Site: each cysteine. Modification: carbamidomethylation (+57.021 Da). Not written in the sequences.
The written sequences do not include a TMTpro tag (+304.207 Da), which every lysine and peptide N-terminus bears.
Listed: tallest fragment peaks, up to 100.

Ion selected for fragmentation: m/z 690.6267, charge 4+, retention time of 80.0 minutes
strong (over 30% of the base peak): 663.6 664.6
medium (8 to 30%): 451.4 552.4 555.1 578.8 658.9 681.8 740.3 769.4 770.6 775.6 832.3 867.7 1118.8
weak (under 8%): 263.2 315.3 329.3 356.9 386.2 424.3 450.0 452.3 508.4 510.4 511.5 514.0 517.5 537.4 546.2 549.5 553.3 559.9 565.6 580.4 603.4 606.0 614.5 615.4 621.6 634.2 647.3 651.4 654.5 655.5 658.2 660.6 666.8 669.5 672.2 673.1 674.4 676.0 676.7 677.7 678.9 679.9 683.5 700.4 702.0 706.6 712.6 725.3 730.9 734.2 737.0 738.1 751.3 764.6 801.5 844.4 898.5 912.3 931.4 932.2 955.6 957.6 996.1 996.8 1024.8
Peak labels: 356.9 -> y3 2+, 451.4 -> y1, 452.3 -> y1 iso1, 514.0 -> y6 2+, 549.5 -> y7 2+, 552.4 -> y2, 553.3 -> y2 iso1, 702.0 -> b7 2+, 712.6 -> y3, 769.4 -> y4, 775.6 -> b8 2+, 832.3 -> b9 2+, 867.7 -> b10 2+, 898.5 -> y5, 996.1 -> b12 2+, 1024.8 -> b13 2+
Best candidate: KTSDFNTFLAQEGCTK (almost certain, 99%)
Modifications: only the fixed ones
Molecular formula: C103[13C]21H198N24[15N]6O37S
Mass error: -0.2 ppm
Intensity explained: 25%
Bond coverage: 9 of 15
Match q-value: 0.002
Measured neutral mass: 2758.478 Da

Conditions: Sample from Homo sapiens. The sample: material: cultured cells; health: pancreatic ductal adenocarcinoma (KRAS mutant); extract: total peptides (global proteome); multiplexed conditions: SCH772984 1 uM vs vehicle (DMSO), 1 h and 24 h; fraction: 16. The peptides come from proteins digested with trypsin. Instrument = Orbitrap Fusion Lumos; fragmentation = CID. Fragment tolerance: 0.5 m/z.